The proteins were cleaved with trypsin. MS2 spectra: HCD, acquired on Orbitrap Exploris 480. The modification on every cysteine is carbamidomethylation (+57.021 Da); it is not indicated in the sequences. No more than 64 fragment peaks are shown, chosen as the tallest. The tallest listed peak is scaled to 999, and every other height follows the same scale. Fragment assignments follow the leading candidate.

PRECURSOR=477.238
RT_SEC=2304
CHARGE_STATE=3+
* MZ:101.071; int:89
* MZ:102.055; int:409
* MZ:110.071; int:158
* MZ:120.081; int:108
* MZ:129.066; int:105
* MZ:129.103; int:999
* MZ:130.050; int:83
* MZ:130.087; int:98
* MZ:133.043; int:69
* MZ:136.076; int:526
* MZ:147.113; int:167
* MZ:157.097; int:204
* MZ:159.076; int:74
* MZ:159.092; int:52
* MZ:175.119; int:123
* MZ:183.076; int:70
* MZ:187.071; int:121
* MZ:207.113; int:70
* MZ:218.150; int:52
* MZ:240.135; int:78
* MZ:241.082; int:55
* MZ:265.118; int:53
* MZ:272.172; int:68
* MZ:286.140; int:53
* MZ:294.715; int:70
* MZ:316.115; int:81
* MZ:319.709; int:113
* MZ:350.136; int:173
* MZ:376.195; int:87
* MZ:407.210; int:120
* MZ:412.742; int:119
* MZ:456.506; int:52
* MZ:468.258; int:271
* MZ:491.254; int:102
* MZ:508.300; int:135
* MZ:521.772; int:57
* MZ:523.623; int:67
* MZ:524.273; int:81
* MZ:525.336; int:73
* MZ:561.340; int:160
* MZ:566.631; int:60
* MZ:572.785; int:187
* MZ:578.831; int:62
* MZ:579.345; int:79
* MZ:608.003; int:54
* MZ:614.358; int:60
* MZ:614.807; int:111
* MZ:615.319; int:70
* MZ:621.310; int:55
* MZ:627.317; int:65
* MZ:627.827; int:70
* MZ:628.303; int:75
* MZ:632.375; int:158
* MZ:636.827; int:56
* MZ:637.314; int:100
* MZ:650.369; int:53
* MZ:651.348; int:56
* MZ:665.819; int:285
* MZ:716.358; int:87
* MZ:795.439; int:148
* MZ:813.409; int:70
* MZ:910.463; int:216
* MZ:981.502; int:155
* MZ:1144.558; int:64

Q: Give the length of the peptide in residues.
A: Its length is 13 residues.

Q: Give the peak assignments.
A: 147.113 = y1 +K, 218.150 = y2 +A, 561.340 = y5 +SQK, 632.375 = y6 +A, 795.439 = y7 +Y, 910.463 = y8 +D, 981.502 = y9 +A, 491.254 = y9++, 1144.558 = y10 +Y, 572.785 = y10++, 637.314 = y11++ +E, 665.819 = y12++ +G, 157.097 = b2 +VG, 286.140 = b3 +E, 130.087 = y1-NH3, 614.358 = y6-H2O, 628.303 = y11-H2O++, 129.103 = a2, 159.076 = int AS, 187.071 = int GE, 350.136 = int GEY, 101.071 = immonium Q, 102.055 = immonium E, 136.076 = immonium Y

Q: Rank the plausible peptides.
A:
#1 VGEYADYASQKAK: 0.99

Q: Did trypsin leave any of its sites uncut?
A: 1 altogether: after K11.

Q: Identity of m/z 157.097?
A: That's b2 at m/z 157.097, in other words the first 2 residues (VG), charge 1+.